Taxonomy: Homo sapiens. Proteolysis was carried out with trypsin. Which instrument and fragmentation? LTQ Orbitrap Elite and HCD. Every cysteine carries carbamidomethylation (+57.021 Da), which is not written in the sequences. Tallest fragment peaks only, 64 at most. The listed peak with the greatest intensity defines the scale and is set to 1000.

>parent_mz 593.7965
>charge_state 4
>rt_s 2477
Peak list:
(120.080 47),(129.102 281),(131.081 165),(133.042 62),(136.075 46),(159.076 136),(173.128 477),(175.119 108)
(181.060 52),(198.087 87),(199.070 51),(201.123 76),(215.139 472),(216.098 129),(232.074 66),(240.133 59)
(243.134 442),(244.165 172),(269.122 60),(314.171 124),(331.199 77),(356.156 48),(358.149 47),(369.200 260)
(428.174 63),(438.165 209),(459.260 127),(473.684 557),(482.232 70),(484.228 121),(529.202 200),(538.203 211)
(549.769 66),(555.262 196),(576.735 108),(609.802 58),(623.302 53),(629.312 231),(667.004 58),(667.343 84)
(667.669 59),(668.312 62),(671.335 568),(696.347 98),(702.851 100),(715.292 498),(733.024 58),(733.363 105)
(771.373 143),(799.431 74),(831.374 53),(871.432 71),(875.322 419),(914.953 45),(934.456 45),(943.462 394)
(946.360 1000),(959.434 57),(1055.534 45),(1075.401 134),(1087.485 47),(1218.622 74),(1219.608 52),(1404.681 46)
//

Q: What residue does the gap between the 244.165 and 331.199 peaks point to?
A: The match is serine (S): gap 87.034, residue mass 87.032.

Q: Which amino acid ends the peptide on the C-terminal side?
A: It is lysine (K).

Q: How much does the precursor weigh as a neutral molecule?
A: 2371.157 Da, the result of (m/z minus 1.00728) times 4.

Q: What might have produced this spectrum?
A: ASQSIGSSLHWYQQKPDQSPK (prob. 99%)

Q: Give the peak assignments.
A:
129.102: y1-H2O
131.081: a2
136.075: Imm-Y
159.076: b2
244.165: y2
269.122: b3-H2O
314.171: y3-NH3
331.199: y3
356.156: b4-H2O
428.174: internal PDQS
459.260: y4
609.802: y10++
629.312: y16+++
667.004: y17+++
667.343: y17+++ 13C
671.335: y6
702.851: y11++
771.373: y12++
799.431: y7
871.432: y14++
914.953: y15++
934.456: y16-H2O++
943.462: y16++
1055.534: y9
1218.622: y10
1404.681: y11

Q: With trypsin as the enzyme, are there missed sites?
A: The peptide contains none.

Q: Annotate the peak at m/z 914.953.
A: The annotation at m/z 914.953 is y15++, which stands for the last 15 residues (SSLHWYQQKPDQSPK), charge 2+.

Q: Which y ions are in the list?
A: y2, y3, y4, y6, y7, y9, y10, y11, y12, y14, y15, y16 and y17.

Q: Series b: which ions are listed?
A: b2.